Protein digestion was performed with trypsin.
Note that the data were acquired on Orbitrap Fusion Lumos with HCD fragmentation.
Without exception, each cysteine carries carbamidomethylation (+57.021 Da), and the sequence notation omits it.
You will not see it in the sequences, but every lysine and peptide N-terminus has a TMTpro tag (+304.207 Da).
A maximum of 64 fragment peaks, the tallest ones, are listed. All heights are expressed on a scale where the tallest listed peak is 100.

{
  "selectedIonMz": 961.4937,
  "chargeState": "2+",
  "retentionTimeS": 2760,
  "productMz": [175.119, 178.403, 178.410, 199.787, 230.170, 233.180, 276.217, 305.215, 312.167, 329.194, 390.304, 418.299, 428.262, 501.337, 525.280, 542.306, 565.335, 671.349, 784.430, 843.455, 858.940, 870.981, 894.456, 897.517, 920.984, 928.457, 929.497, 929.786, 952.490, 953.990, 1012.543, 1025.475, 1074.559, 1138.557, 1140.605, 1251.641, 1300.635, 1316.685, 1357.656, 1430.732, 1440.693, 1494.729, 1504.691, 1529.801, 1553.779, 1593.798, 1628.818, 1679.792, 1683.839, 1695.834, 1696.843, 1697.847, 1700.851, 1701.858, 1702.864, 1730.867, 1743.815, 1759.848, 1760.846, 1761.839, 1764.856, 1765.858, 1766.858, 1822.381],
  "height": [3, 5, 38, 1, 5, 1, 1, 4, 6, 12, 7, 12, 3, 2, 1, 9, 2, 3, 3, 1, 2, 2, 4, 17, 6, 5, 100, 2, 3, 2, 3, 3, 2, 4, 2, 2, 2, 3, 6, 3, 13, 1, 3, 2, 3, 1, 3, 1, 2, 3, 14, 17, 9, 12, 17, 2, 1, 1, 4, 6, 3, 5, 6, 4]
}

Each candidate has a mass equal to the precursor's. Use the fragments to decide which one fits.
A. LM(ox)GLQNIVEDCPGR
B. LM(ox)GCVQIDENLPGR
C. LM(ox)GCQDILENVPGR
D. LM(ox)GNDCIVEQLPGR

(C)

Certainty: almost certain, 99%
Peak assignments:
175.119 y(1)+ +R
329.194 y(3)+ +PG
428.262 y(4)+ +V
542.306 y(5)+ +N
671.349 y(6)+ +E
784.430 y(7)+ +L
897.517 y(8)+ +I
1012.543 y(9)+ +D
1140.605 y(10)+ +Q
1300.635 y(11)+ +C
1357.656 y(12)+ +G
1504.691 y(13)+ +M(ox)
418.299 b(1)+ +L
565.335 b(2)+ +M(ox)
1025.475 b(6)+
1138.557 b(7)+ +I
1251.641 b(8)+ +L
1494.729 b(10)+ +EN
1593.798 b(11)+ +V
312.167 y(3)-NH3+
525.280 y(5)-NH3+
1440.693 y(13)-CH4SO+
501.337 b(2)-CH4SO+
1074.559 b(7)-CH4SO+
1316.685 b(9)-CH4SO+
1430.732 b(10)-CH4SO+
1529.801 b(11)-CH4SO+
390.304 a(1)+
929.497 p-CH4SO++
952.490 p-H2O++
305.215 whole tag